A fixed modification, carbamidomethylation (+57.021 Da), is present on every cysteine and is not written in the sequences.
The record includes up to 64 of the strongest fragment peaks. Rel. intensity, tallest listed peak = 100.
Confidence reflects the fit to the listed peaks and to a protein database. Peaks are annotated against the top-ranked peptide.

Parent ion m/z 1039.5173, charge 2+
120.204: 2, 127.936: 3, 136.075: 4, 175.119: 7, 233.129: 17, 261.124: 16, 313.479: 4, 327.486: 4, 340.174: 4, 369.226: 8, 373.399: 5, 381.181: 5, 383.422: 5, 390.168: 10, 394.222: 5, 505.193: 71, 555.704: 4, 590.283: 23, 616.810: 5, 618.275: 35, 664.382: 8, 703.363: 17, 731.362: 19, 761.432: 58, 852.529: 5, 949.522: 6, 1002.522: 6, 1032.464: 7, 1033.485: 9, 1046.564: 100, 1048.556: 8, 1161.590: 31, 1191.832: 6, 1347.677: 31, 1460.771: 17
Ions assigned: y(1) 175.119; y(3) 369.226; y(6) 664.382; y(7) 761.432; y(9) 949.522; y(10) 1046.564; y(11) 1161.590; y(12) 1347.677; y(13) 1460.771; b(2) 261.124; b(3) 390.168; b(4) 505.193; b(5) 618.275; b(6) 731.362; b(8) 1032.464; a(2) 233.129; a(5) 590.283; a(6) 703.363; imm. Y 136.075
Best match: PYEDILWDPSTPPPTPPR
Confidence: 99%
Molecular formula: C97H140N22O29
Precursor error: +2.1 ppm
Matched intensity: 86%
Cleavages seen: 12 of 17
Protein: BLOC-2 complex member HPS6 (HPS6, Q86YV9)
Residues: 756-773
Taxon: Homo sapiens
Measured neutral mass: 2077.020 Da
Order not shown by the fragments: P1-Y2, S10-T11, P13-T15

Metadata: Taxon: Homo sapiens. Fragmentation by HCD.